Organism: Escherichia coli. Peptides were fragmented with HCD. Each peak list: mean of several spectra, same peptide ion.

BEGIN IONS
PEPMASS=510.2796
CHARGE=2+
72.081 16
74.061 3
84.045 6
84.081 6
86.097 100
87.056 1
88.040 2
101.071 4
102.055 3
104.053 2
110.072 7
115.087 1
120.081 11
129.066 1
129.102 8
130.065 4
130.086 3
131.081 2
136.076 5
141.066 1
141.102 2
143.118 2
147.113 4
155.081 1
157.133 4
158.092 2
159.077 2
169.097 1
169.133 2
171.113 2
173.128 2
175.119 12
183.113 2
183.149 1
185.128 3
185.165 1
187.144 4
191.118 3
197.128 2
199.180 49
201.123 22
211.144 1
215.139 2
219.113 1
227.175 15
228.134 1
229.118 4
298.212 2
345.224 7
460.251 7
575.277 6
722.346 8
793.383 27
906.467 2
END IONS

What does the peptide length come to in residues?
Length: 9 residues.

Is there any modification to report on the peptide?
No modification to report.

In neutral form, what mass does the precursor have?
Evaluating 2 × (m/z − 1.00728) gives 1018.545 Da.

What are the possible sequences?
LIAFDDAVR - firm, 99%

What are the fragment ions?
72.081 Imm-V
86.097 Imm-L/I
88.040 Imm-D
120.081 Imm-F
143.118 int. AV-CO
157.133 int. IA-CO
158.092 y1-NH3
171.113 int. AV
175.119 y1
185.128 int. IA
191.118 int. AF-CO
199.180 a2
219.113 int. AF
227.175 b2
298.212 b3
345.224 y3
460.251 y4
575.277 y5
722.346 y6
793.383 y7
906.467 y8

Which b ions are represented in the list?
b2 and b3.

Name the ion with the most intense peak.
That peak, m/z 86.097, is Imm-L/I: the immonium ion of leucine or isoleucine.

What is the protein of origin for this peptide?
Putative NAD(P)-binding protein YbjT (ybjT, P75822), residues 284 to 292.